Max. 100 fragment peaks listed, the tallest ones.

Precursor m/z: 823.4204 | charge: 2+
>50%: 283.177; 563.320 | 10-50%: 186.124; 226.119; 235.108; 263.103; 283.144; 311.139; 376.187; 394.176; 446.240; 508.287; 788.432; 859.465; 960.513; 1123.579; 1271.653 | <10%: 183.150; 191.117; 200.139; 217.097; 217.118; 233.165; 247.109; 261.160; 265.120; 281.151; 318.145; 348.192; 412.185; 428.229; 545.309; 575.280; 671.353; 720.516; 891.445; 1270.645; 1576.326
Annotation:
- int(GK), 186.124
- int(PQ), 226.119
- int(IF-CO), 233.165
- a_2, 235.108
- int(YT-H2O), 247.109
- int(IF), 261.160
- b_2, 263.103
- int(YT), 265.120
- y_2, 281.151
- int(FY-CO), 283.144
- int(PGK), 283.177
- int(FY), 311.139
- a_3, 348.192
- b_3, 376.187
- int(FYT-H2O), 394.176
- int(FYT), 412.185
- int(PGKY), 446.240
- int(PQPGK), 508.287
- y_5, 563.320
- int(PQPGKY), 671.353
- y_7, 788.432
- y_8, 859.465
- y_9, 960.513
- y_10, 1123.579
- y_11, 1270.645
Leading candidate: FDIFYTAPQPGKYV
ID confidence: 99%
Monoisotopic mass: 1644.8188 Da; Share of listed intensity explained: 87%; Bond coverage: 8 of 13; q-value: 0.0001; Protein: Filamin-A (Flna, Q8BTM8); Residues: 1708-1721; Protein's organism: Mus musculus; Observed mass: 1644.826 Da

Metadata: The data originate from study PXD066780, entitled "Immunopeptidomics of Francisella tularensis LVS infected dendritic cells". No protease was added before measurement. MS instrument: Q Exactive.